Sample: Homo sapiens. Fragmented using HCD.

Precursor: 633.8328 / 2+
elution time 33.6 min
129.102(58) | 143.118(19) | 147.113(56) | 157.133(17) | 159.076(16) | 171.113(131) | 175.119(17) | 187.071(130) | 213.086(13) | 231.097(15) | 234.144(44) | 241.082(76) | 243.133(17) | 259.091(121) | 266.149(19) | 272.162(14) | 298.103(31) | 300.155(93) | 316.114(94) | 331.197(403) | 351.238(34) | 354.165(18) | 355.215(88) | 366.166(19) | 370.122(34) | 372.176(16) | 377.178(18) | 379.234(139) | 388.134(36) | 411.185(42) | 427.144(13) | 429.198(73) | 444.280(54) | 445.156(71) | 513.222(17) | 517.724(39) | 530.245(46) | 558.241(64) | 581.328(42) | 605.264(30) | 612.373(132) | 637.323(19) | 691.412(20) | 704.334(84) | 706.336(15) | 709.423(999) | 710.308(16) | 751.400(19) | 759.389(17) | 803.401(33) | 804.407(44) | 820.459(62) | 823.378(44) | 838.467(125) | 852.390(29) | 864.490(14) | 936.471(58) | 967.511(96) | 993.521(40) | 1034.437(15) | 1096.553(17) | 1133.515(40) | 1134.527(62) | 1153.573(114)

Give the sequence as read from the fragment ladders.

The neutral mass calculated from the precursor m/z 633.8328 and charge 2+ is 1265.651 Da.

Series: y; read from: C-terminus; start: water plus a proton (19.018):
y1 147.113: +128.095 = K
y2 234.144: +87.031 = S
y3 331.197: +97.053 = P
y4 444.280: +113.083 = L/I
y6 612.373: +168.093 = perhaps A + P (order unknown)
y7 709.423: +97.050 = P
y8 838.467: +129.044 = E
y9 967.511: +129.044 = E
y10 1096.553: +129.042 = E
y11 1153.573: +57.020 = G
Gap from the last y ion to MH+: 113.09 = L/I

b ladder, starting at 1.007 for a proton, read from the N-terminus:
b2 171.113: +170.106 = perhaps A + V, or G + L/I (order unknown)
b3 300.155: +129.042 = E
b4 429.198: +129.043 = E
b5 558.241: +129.043 = E
b? 823.378: +265.137 = perhaps H + K, or H + Q (order unknown)
b? 936.471: +113.093 = L/I
Gap from the last b ion to MH+ - H2O: 312.18 = an unresolved gap

What the steps support is LGEEEP<gap 168.093>LPSK; they leave the rest open. I and L are not distinguished.

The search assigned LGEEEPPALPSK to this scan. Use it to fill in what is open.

The gap of 168.093 is PA, calculated 168.090.
Its calculated mass is 1265.650 Da, and the precursor gives 1265.651.

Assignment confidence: 99%
Marked peaks:
129.102	y1-H2O
143.118	a2
147.113	y1
159.076	int. GE-CO
171.113	b2
187.071	int. GE
231.097	int. EE-CO
234.144	y2
241.082	int. EE-H2O
259.091	int. EE
266.149	int. PPA
272.162	a3
298.103	int. GEE-H2O
300.155	b3
316.114	int. GEE
331.197	y3
355.215	y7²⁺
370.122	int. EEE-H2O
379.234	int. PPAL
388.134	int. EEE
411.185	b4-H2O
429.198	b4
444.280	y4
445.156	int. GEEE
530.245	a5
558.241	b5
612.373	y6
691.412	y7-H2O
709.423	y7
820.459	y8-H2O
823.378	b8
838.467	y8
936.471	b9
967.511	y9
1096.553	y10
1153.573	y11